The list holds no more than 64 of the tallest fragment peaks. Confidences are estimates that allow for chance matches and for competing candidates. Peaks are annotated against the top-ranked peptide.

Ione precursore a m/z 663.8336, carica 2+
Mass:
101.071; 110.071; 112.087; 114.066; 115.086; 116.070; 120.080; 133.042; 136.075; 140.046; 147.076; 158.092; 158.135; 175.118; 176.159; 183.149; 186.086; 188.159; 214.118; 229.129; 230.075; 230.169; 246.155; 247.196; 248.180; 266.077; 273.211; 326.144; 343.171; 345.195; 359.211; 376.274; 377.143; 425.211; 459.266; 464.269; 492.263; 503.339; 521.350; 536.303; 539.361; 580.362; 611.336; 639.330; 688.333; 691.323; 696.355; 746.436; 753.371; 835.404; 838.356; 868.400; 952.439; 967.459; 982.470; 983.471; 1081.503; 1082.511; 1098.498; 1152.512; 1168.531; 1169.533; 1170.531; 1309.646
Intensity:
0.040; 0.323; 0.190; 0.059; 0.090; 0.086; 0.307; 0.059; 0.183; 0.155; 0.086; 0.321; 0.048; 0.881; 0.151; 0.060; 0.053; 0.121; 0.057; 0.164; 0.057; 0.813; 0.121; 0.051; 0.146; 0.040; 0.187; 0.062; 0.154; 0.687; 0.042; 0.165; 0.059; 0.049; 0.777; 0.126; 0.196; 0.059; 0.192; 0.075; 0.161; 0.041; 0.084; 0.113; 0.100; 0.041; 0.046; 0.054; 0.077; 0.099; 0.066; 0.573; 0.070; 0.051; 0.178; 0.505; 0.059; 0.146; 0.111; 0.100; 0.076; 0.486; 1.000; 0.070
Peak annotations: y1+ 175.12, y2+ 246.16, y4+ 459.27, y7+ 688.33, y8+ 835.40, y9+ 982.47, b1+ 345.20, b2+ 492.26, b3+ 639.33, b4+ 696.36, b5+ 753.37, b6+ 868.40, b7+ 967.46, b8+ 1081.50, y1-NH3+ 158.09, y2-NH3+ 229.13, y3-NH3+ 343.17, a2+ 464.27, a3+ 611.34, internal NA 186.09, internal VN 214.12, internal GGD 230.08, internal FGGD 377.14, Imm-R-NH3 112.09, Imm-F 120.08, tag ion 230.17
Interpretation: [+229.1629]-DFFGGDVNAR
Certainty: very strong
Modified residues: a TMT 6/10/11-plex tag on the N-terminus
Bonds covered: 9 of 9
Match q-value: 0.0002
Protein match: SAFB-like transcription modulator (NEMVEDRAFT_v1g244062, A7SAZ9)
Position in protein: 774-783
Taxon: Nematostella vectensis
Measured neutral mass: 1325.653 Da

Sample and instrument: Species: Nematostella vectensis. Enzymatic digestion was performed using trypsin. Acquisition was done on Q Exactive.